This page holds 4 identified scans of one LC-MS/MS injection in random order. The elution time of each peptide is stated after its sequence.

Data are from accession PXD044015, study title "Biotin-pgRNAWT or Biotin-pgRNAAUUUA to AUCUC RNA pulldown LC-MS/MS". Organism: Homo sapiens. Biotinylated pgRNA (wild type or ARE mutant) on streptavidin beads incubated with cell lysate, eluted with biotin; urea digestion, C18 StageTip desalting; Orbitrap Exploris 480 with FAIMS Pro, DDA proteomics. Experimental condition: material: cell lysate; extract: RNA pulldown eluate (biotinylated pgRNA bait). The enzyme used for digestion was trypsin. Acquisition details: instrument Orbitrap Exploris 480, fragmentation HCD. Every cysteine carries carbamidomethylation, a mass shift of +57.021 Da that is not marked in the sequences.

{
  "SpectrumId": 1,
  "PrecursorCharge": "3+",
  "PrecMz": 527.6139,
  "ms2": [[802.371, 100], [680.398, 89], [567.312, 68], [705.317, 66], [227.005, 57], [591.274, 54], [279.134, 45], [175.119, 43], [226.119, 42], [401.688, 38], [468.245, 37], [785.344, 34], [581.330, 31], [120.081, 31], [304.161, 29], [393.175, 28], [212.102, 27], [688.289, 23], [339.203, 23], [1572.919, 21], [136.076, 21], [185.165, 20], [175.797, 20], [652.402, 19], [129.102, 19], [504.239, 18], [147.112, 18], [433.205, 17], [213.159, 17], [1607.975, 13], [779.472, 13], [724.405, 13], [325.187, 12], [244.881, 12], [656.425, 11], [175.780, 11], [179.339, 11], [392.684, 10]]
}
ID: VPQLEIVPNSAEER
Conf.: 0.99
Not ruled out: n/a
Peak identities:
| m/z | ion |
|---|---|
| 175.119 | y(1) |
| 304.161 | y(2) |
| 433.205 | y(3) |
| 504.239 | y(4) |
| 591.274 | y(5) |
| 705.317 | y(6) |
| 802.371 | y(7) |
| 401.688 | y(7)++ |
| 325.187 | b(3) |
| 567.312 | b(5) |
| 680.398 | b(6) |
| 779.472 | b(7) |
| 688.289 | y(6)-NH3 |
| 785.344 | y(7)-NH3 |
| 392.684 | y(7)-H2O++ |
| 393.175 | y(7)-NH3++ |
| 652.402 | a(6) |
| 185.165 | internal IV-CO |
| 212.102 | internal PN |
| 213.159 | internal IV |
| 226.119 | internal PQ |
| 339.203 | internal PQL |
| 468.245 | internal PQLE |
| 581.330 | internal PQLEI |
tR = 34.2 min

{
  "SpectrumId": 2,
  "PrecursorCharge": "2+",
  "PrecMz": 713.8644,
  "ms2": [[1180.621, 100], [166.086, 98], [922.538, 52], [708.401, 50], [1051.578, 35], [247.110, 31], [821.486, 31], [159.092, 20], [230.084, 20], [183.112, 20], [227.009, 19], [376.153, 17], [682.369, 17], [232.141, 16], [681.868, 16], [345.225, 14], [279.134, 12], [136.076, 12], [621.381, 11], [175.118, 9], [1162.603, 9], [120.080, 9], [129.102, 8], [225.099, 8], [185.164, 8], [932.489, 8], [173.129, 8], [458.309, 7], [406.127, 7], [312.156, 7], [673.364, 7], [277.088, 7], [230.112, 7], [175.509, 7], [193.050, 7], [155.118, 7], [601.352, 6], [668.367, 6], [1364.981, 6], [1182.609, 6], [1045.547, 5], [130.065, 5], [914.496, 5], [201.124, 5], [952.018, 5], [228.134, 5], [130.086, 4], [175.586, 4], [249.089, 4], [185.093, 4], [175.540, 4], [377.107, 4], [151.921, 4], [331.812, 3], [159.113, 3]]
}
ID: VM(ox)EETLSYLLGR
Conf.: 0.99
Not ruled out: n/a
Peak identities:
| m/z | ion |
|---|---|
| 175.118 | y(1) |
| 232.141 | y(2) |
| 345.225 | y(3) |
| 458.309 | y(4) |
| 621.381 | y(5) |
| 708.401 | y(6) |
| 821.486 | y(7) |
| 922.538 | y(8) |
| 1051.578 | y(9) |
| 1180.621 | y(10) |
| 247.110 | b(2) |
| 376.153 | b(3) |
| 1162.603 | y(10)-H2O |
| 183.112 | b(2)-CH4SO |
| 312.156 | b(3)-CH4SO |
| 681.868 | parent-CH4SO++ |
| 173.129 | internal LS-CO |
| 201.124 | internal LS |
| 406.127 | internal M(ox)EE |
| 136.076 | Y immonium |
| 682.369 | parent-CH4SO++ iso1 |
tR = 46.6 min

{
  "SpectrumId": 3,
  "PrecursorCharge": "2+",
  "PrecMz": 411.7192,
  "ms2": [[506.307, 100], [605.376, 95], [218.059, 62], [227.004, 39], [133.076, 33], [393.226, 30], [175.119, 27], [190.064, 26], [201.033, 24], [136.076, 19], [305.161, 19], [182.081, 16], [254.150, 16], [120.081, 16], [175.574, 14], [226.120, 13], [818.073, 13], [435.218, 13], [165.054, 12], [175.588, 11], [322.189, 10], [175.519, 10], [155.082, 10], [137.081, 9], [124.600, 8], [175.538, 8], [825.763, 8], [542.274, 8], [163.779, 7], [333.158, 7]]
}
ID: GCVLAFR
Conf.: 0.99
Not ruled out: n/a
Peak identities:
| m/z | ion |
|---|---|
| 175.119 | y(1) |
| 322.189 | y(2) |
| 393.226 | y(3) |
| 506.307 | y(4) |
| 605.376 | y(5) |
| 218.059 | b(2) |
| 305.161 | y(2)-NH3 |
| 190.064 | a(2) |
| 120.081 | F immonium |
tR = 26.2 min

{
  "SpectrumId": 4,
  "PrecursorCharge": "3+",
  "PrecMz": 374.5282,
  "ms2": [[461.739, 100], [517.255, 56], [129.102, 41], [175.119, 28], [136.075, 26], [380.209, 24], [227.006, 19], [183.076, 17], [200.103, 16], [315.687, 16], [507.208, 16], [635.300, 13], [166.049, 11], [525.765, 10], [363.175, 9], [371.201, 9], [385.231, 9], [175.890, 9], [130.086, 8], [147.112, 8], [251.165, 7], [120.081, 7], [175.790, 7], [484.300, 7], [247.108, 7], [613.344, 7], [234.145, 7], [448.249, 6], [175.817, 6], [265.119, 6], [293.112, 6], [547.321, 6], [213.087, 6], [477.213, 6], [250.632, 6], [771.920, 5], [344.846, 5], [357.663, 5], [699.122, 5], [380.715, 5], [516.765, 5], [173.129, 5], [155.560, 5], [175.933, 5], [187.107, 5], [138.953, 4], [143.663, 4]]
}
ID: AQYEEVARR
Conf.: 0.99
Not ruled out: n/a
Peak identities:
| m/z | ion |
|---|---|
| 175.119 | y(1) |
| 251.165 | y(4)++ |
| 315.687 | y(5)++ |
| 380.209 | y(6)++ |
| 461.739 | y(7)++ |
| 525.765 | y(8)++ |
| 200.103 | b(2) |
| 385.231 | y(3)-NH3 |
| 484.300 | y(4)-NH3 |
| 613.344 | y(5)-NH3 |
| 371.201 | y(6)-H2O++ |
| 516.765 | y(8)-H2O++ |
| 517.255 | y(8)-NH3++ |
| 183.076 | b(2)-NH3 |
| 265.119 | internal YE-CO |
| 293.112 | internal YE |
| 136.075 | Y immonium |
tR = 10.3 min